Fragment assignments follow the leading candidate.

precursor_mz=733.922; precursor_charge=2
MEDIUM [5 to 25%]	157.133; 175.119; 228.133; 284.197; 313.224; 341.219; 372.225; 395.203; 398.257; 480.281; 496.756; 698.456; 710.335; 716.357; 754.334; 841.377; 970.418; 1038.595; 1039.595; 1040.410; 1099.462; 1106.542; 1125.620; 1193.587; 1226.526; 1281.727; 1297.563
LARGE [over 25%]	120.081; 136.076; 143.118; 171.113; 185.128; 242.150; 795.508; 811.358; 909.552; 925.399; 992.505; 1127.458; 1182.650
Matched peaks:
175.119	y1
698.456	y6
795.508	y7
398.257	y7(2+)
909.552	y8
1038.595	y9
1125.620	y10
1182.650	y11
1281.727	y12
185.128	b2
284.197	b3
341.219	b4
157.133	a2
313.224	a4
1039.595	y9 iso1
Possible peptides: {"ALVGSENPPLTVIR selected as M+1": 0.90}
Modified residues: none | Formula: C65H112N18O20 | Calculated monoisotopic mass: 1464.8300 Da | Intensity explained: 39% | Bond coverage: 8 of 13 | Order not fixed by the main ion series: A1-L2, P9-I13
Likely also present: GLAVSDNGPC(mmts)LGYR/2 at m/z 734.34, with b2 171.113, b3 242.150, y3 395.203, y6 754.334, y7 811.358, y8 925.399, y10 1127.458, y11 1226.526, y12 1297.563

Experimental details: Organism(s): Rattus norvegicus. Conditions of this sample: strain: BXH6 recombinant inbred; material: liver; genotype: Tuft1 nonsense mutant. Peptides were generated by digestion with trypsin. The spectra come from Orbitrap Exploris 480, and fragmentation was by HCD.